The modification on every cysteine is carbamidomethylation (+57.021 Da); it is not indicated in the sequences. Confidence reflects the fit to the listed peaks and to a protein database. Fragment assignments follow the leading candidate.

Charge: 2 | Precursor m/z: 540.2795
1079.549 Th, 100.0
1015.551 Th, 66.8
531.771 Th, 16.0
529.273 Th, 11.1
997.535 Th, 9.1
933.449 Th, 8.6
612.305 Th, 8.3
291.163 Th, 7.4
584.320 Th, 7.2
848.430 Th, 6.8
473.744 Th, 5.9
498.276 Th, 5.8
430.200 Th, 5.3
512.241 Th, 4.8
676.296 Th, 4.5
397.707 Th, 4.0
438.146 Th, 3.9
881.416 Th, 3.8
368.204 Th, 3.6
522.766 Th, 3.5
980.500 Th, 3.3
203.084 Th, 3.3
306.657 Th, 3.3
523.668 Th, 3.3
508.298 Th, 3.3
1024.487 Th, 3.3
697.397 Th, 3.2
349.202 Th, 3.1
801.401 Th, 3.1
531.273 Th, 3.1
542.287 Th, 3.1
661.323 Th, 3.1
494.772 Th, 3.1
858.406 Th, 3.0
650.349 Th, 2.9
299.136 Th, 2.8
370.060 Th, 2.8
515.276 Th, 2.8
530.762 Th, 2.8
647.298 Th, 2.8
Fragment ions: 291.16 = y3 +SGK; 650.35 = y6 +VM(ox)L; 430.20 = b4; 529.27 = b5 +V; 676.30 = b6 +M(ox); 933.45 = b9 +LSG; 848.43 = y8-H2O; 512.24 = b5-NH3; 612.31 = b6-CH4SO; 858.41 = b8-H2O; 531.27 = precursor-H2O^2; 531.77 = precursor-NH3^2; 1079.55 = precursor
Proposed peptide: RGTDVM(ox)LSGK
Estimated probability: 0.99
PTMs: oxidation on M6; Formula: C43H78N14O16S; Monoisotopic mass: 1078.5441 Da; Error: +0.3 ppm; Matched intensity: 52%; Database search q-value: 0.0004; Precursor neutral mass: 1078.544 Da

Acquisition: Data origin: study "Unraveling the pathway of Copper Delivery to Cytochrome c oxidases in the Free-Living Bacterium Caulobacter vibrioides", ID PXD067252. Species of origin: Caulobacter vibrioides NA1000. Experimental condition: strain: NA1000; material: whole cells. Digest: trypsin. Measured on timsTOF Pro.